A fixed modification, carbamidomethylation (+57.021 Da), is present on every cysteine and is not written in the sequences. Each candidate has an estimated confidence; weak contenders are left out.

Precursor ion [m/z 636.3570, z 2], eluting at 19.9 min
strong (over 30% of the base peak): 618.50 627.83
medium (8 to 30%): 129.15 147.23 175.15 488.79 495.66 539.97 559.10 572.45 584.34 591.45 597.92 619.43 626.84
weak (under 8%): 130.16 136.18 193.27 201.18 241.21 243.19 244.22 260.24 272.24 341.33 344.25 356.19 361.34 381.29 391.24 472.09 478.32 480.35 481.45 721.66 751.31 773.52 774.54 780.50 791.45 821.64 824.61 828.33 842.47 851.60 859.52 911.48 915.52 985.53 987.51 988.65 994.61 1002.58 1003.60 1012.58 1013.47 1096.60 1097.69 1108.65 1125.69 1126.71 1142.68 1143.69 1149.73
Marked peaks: 129.15 is y1-H2O+, 147.23 is y1+, 243.19 is y2-NH3+, 260.24 is y2+, 344.25 is y3-NH3+, 356.19 is b3+, 361.34 is y3+, 572.45 is y11++, 618.50 is y6+, 619.43 is y6+ 13C, 627.83 is p-H2O++, 824.61 is b8+, 911.48 is b9+, 994.61 is b10-H2O+, 1012.58 is b10+, 1013.47 is b10+ 13C, 1097.69 is a11+, 1108.65 is b11-NH3+, 1143.69 is y11+
Candidate: QRAPSNLGSTLK
Probability correct: 0.99
Modified residues: none
Elemental formula: C53H94N18O18
Theoretical neutral mass: 1270.6993 Da
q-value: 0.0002
Measured neutral mass: 1270.699 Da
Order not fixed by the main ion series: R2-A3, P4-N6, L7-G8

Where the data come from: Species sampled: Arabidopsis thaliana. Sample details: material: seedlings; time: 10 days old. The proteins had been digested by trypsin. MS used: Orbitrap Fusion. Expect fragment mass errors of up to 0.5 m/z.